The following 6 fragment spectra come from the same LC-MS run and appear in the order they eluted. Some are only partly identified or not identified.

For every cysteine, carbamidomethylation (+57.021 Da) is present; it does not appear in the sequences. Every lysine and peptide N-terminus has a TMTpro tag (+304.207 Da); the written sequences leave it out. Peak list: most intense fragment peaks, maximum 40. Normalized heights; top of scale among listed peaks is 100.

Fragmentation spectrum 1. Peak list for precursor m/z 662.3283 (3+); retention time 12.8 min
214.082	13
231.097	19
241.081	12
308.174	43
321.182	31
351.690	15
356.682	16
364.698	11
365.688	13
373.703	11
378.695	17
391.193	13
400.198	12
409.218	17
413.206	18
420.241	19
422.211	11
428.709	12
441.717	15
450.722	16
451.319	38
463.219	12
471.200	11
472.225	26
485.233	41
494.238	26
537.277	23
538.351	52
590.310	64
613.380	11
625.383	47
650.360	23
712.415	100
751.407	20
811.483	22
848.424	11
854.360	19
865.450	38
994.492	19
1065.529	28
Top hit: DTS(ph)PSSGSAVSSSK
Match probability: 85%
Competing matches: DT(ph)SPSSGSAVSSSK (10%)
Assignments, taking the likeliest candidate:
420.241,b1
451.319,y1
538.351,y2
590.310,b3-H3PO4
625.383,y3
712.415,y4
811.483,y5
854.360,b5-H2O

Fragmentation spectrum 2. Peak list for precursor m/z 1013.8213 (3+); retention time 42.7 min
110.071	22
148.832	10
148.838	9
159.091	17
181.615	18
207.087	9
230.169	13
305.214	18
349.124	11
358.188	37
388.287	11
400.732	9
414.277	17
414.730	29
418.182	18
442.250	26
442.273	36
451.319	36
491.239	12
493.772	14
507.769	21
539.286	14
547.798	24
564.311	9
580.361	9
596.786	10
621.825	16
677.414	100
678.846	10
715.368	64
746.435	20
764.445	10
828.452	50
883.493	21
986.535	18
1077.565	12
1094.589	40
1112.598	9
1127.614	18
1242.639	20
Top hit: HGTDLWIDNM(ox)SSAVPNHS(ph)PEK
Match probability: 99%
Assignments:
110.071,H immonium
159.091,W immonium
305.214,cleaved tag
358.188,b4²⁺
414.277,a1
414.730,b5²⁺
442.250,y5-H3PO4²⁺
442.273,b1
451.319,y1
491.239,y5²⁺
507.769,b6²⁺
547.798,y7-H3PO4²⁺
564.311,b7²⁺
580.361,y2
596.786,y7²⁺
621.825,b8²⁺
677.414,y3
678.846,b9²⁺
715.368,b4
746.435,y4-H3PO4
828.452,b5
883.493,y5-H3PO4
1094.589,y7-H3PO4
1127.614,b7
1242.639,b8

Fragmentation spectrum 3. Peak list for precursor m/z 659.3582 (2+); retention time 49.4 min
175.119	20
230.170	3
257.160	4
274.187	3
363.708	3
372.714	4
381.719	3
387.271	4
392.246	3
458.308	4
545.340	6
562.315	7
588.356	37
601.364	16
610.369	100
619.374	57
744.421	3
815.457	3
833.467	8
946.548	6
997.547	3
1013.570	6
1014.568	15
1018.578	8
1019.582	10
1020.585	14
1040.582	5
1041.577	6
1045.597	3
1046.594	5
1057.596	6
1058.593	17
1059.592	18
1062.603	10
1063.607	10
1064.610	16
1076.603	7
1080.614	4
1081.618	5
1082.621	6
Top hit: STS(ph)LSALVR
Match probability: 55%
Competing matches: ST(ph)SLSALVR (35%)
Assignments, taking the likeliest candidate:
175.119,y1
257.160,y2-NH3
274.187,y2
387.271,y3
392.246,b1
458.308,y4
545.340,y5
562.315,b3-H3PO4
610.369,precursor-H3PO4²⁺
833.467,b6-H3PO4
946.548,b7-H3PO4

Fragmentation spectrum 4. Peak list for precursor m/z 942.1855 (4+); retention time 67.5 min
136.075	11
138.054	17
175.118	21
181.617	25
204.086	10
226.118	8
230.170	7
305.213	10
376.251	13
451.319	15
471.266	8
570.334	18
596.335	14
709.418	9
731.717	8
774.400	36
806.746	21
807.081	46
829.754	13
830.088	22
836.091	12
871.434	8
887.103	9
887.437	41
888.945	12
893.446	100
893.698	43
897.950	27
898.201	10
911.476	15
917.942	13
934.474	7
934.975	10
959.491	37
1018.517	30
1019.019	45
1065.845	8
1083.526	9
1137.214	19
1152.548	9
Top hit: AGYLSDGDS(ph)PERPAGPPS(ph)PTSFRPYEVGPAAR
Match probability: 90%
Assignments:
136.075,Y immonium
175.118,y1
226.118,internal PAG
305.213,cleaved tag
376.251,b1
471.266,y5
570.334,y6
596.335,b3
709.418,b4
774.400,y14²⁺
911.476,b6
934.474,y18-H3PO4²⁺
934.975,y18-H3PO4²⁺ isotope
959.491,y9
1018.517,y20-H3PO4²⁺
1019.019,y20-H3PO4²⁺ isotope
1083.526,b8
1152.548,b9-H3PO4

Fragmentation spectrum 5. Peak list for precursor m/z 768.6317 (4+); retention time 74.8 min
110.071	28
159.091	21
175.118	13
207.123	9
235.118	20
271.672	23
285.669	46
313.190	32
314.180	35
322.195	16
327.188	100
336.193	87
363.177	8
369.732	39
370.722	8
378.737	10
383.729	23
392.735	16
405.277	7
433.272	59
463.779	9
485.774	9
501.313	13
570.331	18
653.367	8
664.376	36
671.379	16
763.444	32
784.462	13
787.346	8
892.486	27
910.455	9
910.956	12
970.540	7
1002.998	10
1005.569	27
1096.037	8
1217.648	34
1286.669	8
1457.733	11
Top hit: QHTIWPSPHQGNS(ph)PDLEVYNVIR
Match probability: 95%
Assignments:
110.071,H immonium
159.091,W immonium
175.118,y1
207.123,internal PH-CO
235.118,internal PH
285.669,b2²⁺
327.188,b3-H2O²⁺
336.193,b3²⁺
363.177,internal PHQ
383.729,b4-H2O²⁺
392.735,b4²⁺
405.277,a1
433.272,b1
485.774,b5²⁺
501.313,y4
570.331,b2
653.367,b3-H2O
664.376,y5
671.379,b3
763.444,y6
784.462,b4
892.486,y7
910.455,y16-H3PO4²⁺
910.956,y16-H3PO4²⁺ isotope
970.540,b5
1005.569,y8
1217.648,y10
1286.669,y11-H3PO4
1457.733,y13-H3PO4

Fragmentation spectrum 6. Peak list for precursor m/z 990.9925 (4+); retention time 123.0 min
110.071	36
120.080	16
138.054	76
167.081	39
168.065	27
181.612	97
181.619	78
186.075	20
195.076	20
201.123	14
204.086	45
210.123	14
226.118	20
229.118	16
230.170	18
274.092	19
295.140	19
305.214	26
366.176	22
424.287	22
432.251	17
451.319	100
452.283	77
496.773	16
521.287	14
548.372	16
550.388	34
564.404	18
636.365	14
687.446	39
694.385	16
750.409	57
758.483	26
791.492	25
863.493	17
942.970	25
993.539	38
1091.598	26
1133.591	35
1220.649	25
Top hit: FPSNLEVEAS(ph)PQASSAEVNAS(ph)PLWNLAHVK
Match probability: 45%
Competing matches: FPSNLEVEAS(ph)PQAS(ph)SAEVNASPLWNLAHVK (10%); FPSNLEVEAS(ph)PQASS(ph)AEVNASPLWNLAHVK (10%); FPSNLEVEASPQAS(ph)SAEVNAS(ph)PLWNLAHVK (10%)
Assignments, taking the likeliest candidate:
110.071,H immonium
120.080,F immonium
305.214,cleaved tag
424.287,a1
451.319,y1
452.283,b1
550.388,y2
636.365,b3
687.446,y3
750.409,b4
758.483,y4
863.493,b5
1091.598,b7
1220.649,b8

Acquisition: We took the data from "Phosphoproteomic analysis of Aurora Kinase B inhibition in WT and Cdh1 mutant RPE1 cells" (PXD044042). Sample origin: Homo sapiens. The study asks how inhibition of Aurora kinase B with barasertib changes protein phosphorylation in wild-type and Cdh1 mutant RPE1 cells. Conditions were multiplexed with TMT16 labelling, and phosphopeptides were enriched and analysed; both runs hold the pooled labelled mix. Urea lysis, reduction/alkylation, LysC/trypsin digestion, TMT16 labelling, pooling, Fe-NTA phosphopeptide enrichment, StageTip desalting; hrMS2 on Orbitrap Eclipse (flow-through fractionated by basic reverse phase for RTS-SPS-MS3). The sample: strain: RPE1; material: cells; tmt mix: wild type and Cdh1 mutant, barasertib and untreated. Digestion of the proteins employed trypsin. Acquisition: HCD on Orbitrap Eclipse.